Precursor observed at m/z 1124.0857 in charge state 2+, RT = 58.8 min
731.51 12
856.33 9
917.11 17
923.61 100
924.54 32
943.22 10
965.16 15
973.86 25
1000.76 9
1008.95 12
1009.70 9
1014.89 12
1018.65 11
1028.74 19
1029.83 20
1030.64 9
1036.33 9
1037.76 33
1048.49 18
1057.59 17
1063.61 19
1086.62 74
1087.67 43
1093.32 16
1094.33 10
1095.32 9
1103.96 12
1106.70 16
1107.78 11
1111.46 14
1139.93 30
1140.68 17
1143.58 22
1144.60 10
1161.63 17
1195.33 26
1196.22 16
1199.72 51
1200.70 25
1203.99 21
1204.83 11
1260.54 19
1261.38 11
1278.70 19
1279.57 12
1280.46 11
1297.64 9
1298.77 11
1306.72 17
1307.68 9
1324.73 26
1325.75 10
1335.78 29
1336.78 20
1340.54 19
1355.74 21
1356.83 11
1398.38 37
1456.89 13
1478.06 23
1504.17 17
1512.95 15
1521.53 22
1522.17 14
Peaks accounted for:
m/z 923.61: y(8)
m/z 924.54: y(8) 13C
m/z 1048.49: b(9)
m/z 1086.62: y(9)
m/z 1087.67: y(9) 13C
m/z 1143.58: b(10)-H2O
m/z 1144.60: b(10)-H2O 13C
m/z 1161.63: b(10)
m/z 1199.72: y(10)
m/z 1200.70: y(10) 13C
m/z 1298.77: y(11)
m/z 1306.72: b(11)-H2O
m/z 1307.68: b(11)-H2O 13C
m/z 1324.73: b(11)
m/z 1325.75: b(11) 13C
m/z 1355.74: y(12)
m/z 1356.83: y(12) 13C
m/z 1456.89: y(13)
Best match: LYTSYYTGVLYPNQLVQPK
Reliability: 90%
Chemical formula: C107H159N23O30; Calculated mass: 2246.1623 Da; Error: -2.4 ppm; Explained intensity: 40%; Backbone bonds with an ion: 6 of 18; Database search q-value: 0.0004; From protein: Tetratricopeptide repeat (Tb06.4F7.470, Q585Z1); Protein positions: 29-47; Organism: Trypanosoma brucei; Observed mass: 2246.157 Da

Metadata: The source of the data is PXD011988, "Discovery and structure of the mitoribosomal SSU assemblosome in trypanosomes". The analysed material came from Trypanosoma brucei brucei TREU927. Experimental condition: strain: TREU927; material: affinity-purified mitoribosomal small subunit assembly intermediate. Digestion enzyme: trypsin. Note that the instrument was LTQ Orbitrap Elite. MS2 resolution: low (0.5 m/z tolerance).